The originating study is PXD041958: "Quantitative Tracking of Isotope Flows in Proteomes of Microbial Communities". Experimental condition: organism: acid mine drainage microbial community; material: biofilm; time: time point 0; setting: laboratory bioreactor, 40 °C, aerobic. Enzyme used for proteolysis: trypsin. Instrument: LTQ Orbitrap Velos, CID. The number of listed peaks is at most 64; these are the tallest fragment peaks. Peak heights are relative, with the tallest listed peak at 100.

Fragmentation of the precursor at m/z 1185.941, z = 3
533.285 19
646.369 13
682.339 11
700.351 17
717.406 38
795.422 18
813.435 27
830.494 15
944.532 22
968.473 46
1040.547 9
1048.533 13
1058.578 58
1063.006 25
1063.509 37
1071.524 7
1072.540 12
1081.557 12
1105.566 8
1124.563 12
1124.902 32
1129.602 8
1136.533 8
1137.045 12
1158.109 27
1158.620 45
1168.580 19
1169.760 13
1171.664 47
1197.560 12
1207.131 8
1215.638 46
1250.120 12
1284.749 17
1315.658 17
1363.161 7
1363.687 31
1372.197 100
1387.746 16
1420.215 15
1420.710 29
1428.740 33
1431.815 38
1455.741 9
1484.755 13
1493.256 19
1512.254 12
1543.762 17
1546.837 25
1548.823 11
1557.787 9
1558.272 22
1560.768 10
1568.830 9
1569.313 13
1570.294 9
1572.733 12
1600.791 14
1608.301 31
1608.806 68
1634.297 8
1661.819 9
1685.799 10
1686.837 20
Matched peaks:
533.285	y5
646.369	y6
717.406	y7
830.494	y8
944.532	y9
1058.578	y10
1171.664	y11
1284.749	y12
1431.815	y13
1546.837	y14
1158.109	y20 2+
1215.638	y21 2+
1372.197	y24 2+
1428.740	y25 2+
1493.256	y26 2+
1557.787	y27 2+
1608.301	y28 2+
1105.566	y29 3+
1124.563	y30 3+
700.351	b7
813.435	b8
1560.768	b14
1661.819	b15
1063.006	b19 2+
1136.533	b20 2+
1363.687	b24 2+
1420.215	b25 2+
1455.741	b26 2+
1512.254	b27 2+
1568.830	b28 2+
1207.131	y21-NH3 2+
1484.755	y26-NH3 2+
682.339	b7-H2O
795.422	b8-H2O
1063.509	b19 2+ isotope
1124.902	y30 3+ isotope
1137.045	b20 2+ isotope
1158.620	y20 2+ isotope
1420.710	b25 2+ isotope
1608.806	y28 2+ isotope
Best candidate: ALGVTQ(+0.98)Q(+0.98)LPTDDRYTYGKDFLLNNIAILMGGR (prob. 98%)
Modifications: deamidation on Q6 and deamidation on Q7
Calculated mass: 3554.8079 Da
Intensity explained: 75%
Bond coverage: 22 of 31
Order not fixed by the main ion series: A1-L2, P9-D11, R13-Y14, Y16-K18, M29-R32